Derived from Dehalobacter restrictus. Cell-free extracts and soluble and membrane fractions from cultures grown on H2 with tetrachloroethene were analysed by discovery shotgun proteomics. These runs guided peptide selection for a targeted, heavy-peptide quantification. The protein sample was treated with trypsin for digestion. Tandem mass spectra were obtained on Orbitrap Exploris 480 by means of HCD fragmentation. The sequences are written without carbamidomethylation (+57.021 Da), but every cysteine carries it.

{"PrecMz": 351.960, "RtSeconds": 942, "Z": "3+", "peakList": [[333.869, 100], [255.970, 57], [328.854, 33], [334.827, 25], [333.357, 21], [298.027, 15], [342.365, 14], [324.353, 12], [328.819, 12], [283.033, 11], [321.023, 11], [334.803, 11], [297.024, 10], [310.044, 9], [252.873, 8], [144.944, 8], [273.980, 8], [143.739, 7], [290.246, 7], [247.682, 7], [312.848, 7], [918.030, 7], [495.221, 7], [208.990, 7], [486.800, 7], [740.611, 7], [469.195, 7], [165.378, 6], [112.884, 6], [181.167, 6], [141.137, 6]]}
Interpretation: unknown
Neutral mass: 1052.858 Da